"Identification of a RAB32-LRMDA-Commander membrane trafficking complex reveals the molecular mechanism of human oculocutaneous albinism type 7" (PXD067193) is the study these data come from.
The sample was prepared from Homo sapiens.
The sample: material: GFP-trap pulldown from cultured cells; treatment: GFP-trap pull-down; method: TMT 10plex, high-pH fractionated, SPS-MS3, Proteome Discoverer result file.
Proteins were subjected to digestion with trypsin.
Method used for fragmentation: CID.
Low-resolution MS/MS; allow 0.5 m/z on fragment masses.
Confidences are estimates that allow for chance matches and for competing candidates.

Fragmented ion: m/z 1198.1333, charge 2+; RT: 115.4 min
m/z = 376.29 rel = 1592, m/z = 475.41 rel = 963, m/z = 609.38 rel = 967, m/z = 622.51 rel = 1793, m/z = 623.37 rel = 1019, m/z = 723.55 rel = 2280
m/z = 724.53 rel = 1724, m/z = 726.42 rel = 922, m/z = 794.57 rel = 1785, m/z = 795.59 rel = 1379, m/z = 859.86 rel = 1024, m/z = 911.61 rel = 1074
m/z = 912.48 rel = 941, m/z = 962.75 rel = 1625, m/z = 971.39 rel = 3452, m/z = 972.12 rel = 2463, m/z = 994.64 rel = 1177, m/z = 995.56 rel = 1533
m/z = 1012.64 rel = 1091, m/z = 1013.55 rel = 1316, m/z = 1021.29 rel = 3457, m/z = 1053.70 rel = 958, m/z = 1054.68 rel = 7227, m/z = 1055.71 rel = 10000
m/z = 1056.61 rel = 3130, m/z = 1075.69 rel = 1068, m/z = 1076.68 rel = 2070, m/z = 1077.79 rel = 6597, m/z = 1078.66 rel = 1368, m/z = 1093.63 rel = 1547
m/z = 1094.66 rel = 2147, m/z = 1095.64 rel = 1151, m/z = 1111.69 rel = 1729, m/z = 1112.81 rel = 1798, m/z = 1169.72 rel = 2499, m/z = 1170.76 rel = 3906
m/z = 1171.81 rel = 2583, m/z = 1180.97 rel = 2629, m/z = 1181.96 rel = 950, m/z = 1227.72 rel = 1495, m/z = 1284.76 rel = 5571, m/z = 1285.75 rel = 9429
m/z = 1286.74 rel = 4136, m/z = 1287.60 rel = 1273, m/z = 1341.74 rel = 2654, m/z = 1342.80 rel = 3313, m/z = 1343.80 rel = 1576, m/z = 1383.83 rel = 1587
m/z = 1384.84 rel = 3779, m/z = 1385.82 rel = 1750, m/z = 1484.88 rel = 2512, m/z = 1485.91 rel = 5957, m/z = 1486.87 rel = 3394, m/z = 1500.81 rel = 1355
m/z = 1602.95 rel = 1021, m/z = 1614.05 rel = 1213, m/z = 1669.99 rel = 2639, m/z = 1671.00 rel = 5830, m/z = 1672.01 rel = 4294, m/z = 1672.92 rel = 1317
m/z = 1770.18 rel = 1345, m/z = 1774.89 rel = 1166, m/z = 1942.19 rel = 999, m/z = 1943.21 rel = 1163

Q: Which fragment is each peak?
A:
376.29	y1
475.41	y2
609.38	b6-H2O
622.51	y3
723.55	y4
726.42	b7
794.57	y5
911.61	b9
971.39	y16(2+)
994.64	b10-H2O
995.56	b10-NH3
1012.64	b10
1054.68	y7
1093.63	b11-H2O
1094.66	b11-NH3
1095.64	b11-NH3 iso1
1111.69	b11
1169.72	y8
1284.76	y9
1341.74	b13
1383.83	y10
1484.88	y11
1669.99	y13
1672.92	b16

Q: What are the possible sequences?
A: EILVGDVGQTVDDPYATFVK(+229.16) (prob. 0.99)

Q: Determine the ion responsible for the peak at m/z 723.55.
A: Ion y4 is the peak at m/z 723.55: the last 4 residues (TFVK), charge 1+.